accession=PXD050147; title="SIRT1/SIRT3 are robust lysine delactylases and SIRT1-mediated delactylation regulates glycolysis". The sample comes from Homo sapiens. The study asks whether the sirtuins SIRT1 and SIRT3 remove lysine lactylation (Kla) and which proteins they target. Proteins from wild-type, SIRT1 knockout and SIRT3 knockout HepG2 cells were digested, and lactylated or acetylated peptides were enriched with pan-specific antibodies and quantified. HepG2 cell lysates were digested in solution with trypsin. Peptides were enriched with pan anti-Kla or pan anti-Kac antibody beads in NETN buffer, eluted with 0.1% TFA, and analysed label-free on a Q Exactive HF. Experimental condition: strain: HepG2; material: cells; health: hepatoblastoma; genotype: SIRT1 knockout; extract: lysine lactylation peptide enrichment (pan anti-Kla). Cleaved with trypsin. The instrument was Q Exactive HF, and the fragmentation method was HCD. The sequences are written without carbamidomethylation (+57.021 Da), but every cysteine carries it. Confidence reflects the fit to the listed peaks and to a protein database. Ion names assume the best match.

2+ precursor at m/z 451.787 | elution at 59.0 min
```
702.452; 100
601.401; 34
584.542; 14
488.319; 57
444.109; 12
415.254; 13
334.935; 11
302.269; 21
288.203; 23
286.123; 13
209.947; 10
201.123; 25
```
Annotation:
| m/z | ion |
|---|---|
| 201.12 | b2+ |
| 288.20 | y2+ |
| 415.25 | b4+ |
| 488.32 | y3+ |
| 601.40 | y4+ |
| 702.45 | y5+ |
Proposed peptide: SLTIK[Lactyl]LR (confidence 90%)
Mods: lactylation on K5
Theoretical neutral mass: 901.5597 Da
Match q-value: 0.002
Organism: Homo sapiens
Neutral mass: 901.559 Da
Residues whose order the peaks leave open: S1-L2, L6-R7